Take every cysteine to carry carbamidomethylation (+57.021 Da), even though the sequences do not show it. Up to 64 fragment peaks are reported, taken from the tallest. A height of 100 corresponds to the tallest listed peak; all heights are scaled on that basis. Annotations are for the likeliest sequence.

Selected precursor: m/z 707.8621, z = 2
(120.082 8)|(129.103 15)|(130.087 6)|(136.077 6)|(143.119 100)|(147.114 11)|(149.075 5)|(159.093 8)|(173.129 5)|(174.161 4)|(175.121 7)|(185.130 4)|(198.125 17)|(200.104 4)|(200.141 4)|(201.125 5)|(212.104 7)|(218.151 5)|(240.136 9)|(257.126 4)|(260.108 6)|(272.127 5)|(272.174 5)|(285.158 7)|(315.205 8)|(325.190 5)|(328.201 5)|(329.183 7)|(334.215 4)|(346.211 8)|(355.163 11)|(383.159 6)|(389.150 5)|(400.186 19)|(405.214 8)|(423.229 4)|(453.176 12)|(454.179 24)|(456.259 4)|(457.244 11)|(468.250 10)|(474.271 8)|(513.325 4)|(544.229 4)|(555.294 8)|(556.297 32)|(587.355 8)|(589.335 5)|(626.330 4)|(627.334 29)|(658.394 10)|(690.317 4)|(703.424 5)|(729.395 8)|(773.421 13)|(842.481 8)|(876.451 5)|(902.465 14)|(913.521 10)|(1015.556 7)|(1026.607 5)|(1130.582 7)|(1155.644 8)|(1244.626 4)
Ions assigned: 285.16 = b3; 383.16 = b4-NH3; 400.19 = b4; 902.47 = y9; 1015.56 = y10; 1130.58 = y11
Suggested sequence: ANVDISAPKVDTNA, 60%

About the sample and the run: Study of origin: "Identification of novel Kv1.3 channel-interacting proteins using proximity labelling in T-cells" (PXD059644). The sample comes from Homo sapiens. Proximity-labelling proteomics to find proteins interacting with the Kv1.3 potassium channel in Jurkat T cells. TurboID was fused to the N or C terminus of Kv1.3, or to a C-terminal fusion lacking the PDZ-binding motif, and stably expressed. Biotinylated proteins (streptavidin pull-down) and whole-cell proteomes were compared with untransduced control cells (n=3 per group). Experimental condition: strain: Jurkat clone E6-1; material: cells; medium: RPMI-1640 with 10% FBS. The peptides come from proteins digested with trypsin. These spectra were measured on Q Exactive. The peak lists were processed by MaxQuant, which moves fragments of known charge to their 1+ m/z.